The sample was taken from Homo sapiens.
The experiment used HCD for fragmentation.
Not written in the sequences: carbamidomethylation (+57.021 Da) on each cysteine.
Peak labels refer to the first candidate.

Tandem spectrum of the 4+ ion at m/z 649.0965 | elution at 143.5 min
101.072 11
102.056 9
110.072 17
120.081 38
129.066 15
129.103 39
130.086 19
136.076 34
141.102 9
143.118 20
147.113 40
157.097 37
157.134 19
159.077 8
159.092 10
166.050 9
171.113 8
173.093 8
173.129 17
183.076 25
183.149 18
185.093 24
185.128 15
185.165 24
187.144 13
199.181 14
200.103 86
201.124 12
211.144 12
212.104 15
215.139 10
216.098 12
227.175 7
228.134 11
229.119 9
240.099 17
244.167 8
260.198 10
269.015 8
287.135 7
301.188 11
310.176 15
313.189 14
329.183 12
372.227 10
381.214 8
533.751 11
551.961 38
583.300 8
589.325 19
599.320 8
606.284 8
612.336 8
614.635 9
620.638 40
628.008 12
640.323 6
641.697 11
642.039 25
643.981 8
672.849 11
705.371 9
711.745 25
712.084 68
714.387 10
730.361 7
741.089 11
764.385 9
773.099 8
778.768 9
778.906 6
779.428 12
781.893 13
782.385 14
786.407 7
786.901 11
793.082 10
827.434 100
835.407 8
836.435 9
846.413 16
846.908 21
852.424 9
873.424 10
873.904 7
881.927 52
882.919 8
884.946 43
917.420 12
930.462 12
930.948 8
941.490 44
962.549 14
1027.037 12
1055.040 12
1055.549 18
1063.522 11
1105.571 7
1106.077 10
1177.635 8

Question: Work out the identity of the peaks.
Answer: 147.113 y1, 310.176 y2, 381.214 y3, 714.387 y12^2, 778.906 y13^2, 827.434 y14^2, 551.961 y14^3, 884.946 y15^2, 941.490 y16^2, 1105.571 y20^2, 200.103 b2, 313.189 b3, 599.320 b7, 705.371 b20^3, 129.103 y1-H2O, 130.086 y1-NH3, 183.076 b2-NH3, 216.098 internal-TGG, 228.134 internal-GGI, 287.135 internal-ATGG, 329.183 internal-TGGI, 101.072 imm. Q, 102.056 imm. E, 110.072 imm. H, 136.076 imm. Y, 1106.077 y20^2 isotope

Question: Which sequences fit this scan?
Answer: {"AQIATGGIIDPEESHRLPVEVAYK": "99%"}

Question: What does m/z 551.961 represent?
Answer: The identity of the m/z 551.961 peak is y14^3: the last 14 residues (PEESHRLPVEVAYK), charge 3+.

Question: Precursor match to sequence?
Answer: Calculation gives m/z 649.0960, hence an error of +0.8 ppm.

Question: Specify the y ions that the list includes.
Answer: y1, y2, y3, y12, y13, y14, y15, y16 and y20.

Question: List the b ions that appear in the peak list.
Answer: b2, b3, b7 and b20.